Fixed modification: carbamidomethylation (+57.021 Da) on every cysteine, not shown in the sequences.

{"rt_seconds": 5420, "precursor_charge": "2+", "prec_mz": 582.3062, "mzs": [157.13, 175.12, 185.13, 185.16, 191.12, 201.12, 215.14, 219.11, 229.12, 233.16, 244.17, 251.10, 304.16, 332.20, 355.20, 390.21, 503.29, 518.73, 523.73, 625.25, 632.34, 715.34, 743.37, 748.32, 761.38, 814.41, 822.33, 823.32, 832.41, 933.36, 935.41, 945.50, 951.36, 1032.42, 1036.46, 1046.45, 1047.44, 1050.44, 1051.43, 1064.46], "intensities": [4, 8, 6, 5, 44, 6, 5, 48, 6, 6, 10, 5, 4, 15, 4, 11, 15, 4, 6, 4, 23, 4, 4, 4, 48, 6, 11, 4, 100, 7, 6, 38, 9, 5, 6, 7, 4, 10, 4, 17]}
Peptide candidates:
1) AFIAEELTNR	99%
Mods: none; Precursor mass error: -0.3 ppm; Share of listed intensity explained: 71%; Protein match: HDOD domain-containing protein (aq_478, O66775); Residues: 296-305; Species: Aquifex aeolicus; Residues whose order the peaks leave open: A1-F2, T8-N9
Fragment matches:
ion	m/z
y7	832.41
y6	761.38
b2	219.11
a2	191.12
y8	945.50
y5	632.34
y4	503.29
b3	332.20
y3	390.21
y1	175.12
y7-H2O	814.41
internal IA	185.13
internal LT	215.14
internal IA-CO	157.13
y6-H2O	743.37

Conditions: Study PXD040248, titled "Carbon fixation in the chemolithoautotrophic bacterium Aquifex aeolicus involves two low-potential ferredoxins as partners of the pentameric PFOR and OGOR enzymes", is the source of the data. The material is from Aquifex aeolicus. Digestion enzyme: trypsin. Which instrument and fragmentation? Q Exactive and HCD.